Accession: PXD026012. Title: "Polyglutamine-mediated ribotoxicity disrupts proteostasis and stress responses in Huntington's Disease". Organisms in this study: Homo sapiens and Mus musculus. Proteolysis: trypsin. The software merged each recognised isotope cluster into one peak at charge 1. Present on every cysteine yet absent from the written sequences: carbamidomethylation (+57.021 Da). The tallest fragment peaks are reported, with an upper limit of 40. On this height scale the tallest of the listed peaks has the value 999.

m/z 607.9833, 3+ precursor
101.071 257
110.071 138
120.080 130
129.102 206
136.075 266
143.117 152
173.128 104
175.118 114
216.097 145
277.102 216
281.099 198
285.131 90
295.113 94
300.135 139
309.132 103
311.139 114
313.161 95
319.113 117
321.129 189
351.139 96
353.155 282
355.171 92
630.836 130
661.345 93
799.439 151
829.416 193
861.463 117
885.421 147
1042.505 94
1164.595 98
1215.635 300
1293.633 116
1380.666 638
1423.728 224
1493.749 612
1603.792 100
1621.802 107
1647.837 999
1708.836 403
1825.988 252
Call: ISQLSEENGDLSFKVR
Match confidence: 90%
Molecular formula: C78H128N22O28
Cleavages seen: 7 of 15
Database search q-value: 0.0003
Taxon: Mus musculus
Observed mass: 1820.928 Da
Order not fixed by the main ion series: E7-V15
Fragment matches: Imm-Q at 101.071 | Imm-F at 120.080 | a2 at 173.128 | y1 at 175.118 | int SQ at 216.097 | y10 at 1164.595 | y11 at 1293.633 | y12 at 1380.666 | y13 at 1493.749 | y14-H2O at 1603.792 | y14 at 1621.802 | y15 at 1708.836